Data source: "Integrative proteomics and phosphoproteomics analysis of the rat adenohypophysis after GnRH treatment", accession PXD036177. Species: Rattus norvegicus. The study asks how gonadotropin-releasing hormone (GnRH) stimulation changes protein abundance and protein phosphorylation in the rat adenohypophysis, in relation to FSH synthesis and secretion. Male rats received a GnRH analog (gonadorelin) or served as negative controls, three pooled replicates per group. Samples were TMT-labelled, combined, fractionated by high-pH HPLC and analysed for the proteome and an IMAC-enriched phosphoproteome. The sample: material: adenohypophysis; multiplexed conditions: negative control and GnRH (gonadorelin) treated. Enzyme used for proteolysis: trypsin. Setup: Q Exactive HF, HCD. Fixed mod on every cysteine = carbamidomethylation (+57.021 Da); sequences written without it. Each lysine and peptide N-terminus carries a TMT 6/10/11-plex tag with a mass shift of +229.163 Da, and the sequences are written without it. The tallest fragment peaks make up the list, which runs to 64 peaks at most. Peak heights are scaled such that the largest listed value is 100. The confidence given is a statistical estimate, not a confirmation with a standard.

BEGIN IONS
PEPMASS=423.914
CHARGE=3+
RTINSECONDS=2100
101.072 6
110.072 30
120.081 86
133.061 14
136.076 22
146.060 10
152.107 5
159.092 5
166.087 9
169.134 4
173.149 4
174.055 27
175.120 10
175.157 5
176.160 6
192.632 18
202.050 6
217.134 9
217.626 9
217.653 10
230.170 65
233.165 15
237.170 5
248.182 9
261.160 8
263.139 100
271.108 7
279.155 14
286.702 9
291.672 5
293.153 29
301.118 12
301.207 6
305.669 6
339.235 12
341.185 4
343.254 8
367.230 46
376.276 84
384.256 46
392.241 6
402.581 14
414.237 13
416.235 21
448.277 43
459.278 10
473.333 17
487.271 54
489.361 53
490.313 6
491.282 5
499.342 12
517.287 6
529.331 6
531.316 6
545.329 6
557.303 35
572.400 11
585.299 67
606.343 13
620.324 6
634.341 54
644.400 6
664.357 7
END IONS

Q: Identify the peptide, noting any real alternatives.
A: {"GEAFM[+15.9949]LK": "near certain, 99%"}

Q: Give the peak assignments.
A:
  376.276 y1
  489.361 y2
  416.235 b2
  487.271 b3
  634.341 b4
  572.400 y3-CH4SO
  459.278 a3
  606.343 a4
  402.581 precursor-CH4SO^3+
  120.081 immonium F
  230.170 tag ion

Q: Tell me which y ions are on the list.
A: y1 and y2.

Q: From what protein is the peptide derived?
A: Murinoglobulin-1 (Mug1, Q03626), residues 818 to 824.

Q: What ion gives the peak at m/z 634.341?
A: Peak m/z 634.341 -> b4: the first 4 residues (GEAF), charge 1+.

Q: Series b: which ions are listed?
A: b2, b3 and b4.